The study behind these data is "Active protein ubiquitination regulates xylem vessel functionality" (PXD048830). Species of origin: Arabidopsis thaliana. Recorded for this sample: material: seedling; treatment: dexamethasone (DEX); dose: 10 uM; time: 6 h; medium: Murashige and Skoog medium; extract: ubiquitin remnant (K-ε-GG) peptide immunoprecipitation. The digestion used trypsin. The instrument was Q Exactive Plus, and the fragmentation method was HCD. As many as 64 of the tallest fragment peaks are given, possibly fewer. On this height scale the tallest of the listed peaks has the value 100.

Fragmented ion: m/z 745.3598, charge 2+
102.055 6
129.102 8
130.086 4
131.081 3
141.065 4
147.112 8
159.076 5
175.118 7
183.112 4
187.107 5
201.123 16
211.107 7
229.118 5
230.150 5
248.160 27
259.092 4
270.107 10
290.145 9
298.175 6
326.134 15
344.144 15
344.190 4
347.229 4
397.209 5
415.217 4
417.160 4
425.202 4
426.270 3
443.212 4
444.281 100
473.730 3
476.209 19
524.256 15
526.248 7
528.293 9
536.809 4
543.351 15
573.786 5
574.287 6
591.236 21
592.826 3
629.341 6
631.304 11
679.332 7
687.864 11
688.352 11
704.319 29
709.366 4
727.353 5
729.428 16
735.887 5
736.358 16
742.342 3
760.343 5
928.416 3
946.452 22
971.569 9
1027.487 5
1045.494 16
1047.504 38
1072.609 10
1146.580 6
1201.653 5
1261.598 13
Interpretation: EVDVTK[GG]LDGEDR
Conf.: 0.99
Modifications: a diglycine remnant of ubiquitin on K6
Calculated monoisotopic mass: 1488.7056 Da
Matched intensity: 46%
Bonds covered: 9 of 11
Peak annotations: 1047.504 (y(8)) | 704.319 (y(6)) | 946.452 (y(7)) | 591.236 (y(5)) | 476.209 (y(4)) | 201.123 (a(2)) | 736.358 (precursor-H2O^2) | 524.256 (y(8)^2) | 326.134 (b(3)-H2O) | 344.144 (b(3)) | 1261.598 (y(10)) | 631.304 (y(10)^2) | 290.145 (y(2)) | 175.118 (y(1)) | 211.107 (b(2)-H2O) | 526.248 (b(5)-H2O) | 1146.580 (y(9)) | 102.055 (a(1)) | 574.287 (y(9)^2 iso1) | 229.118 (b(2)) | 573.786 (y(9)^2) | 415.217 (a(4)) | 344.190 (internal TK[GG]) | 443.212 (b(4)) | 425.202 (b(4)-H2O) | 473.730 (y(7)^2)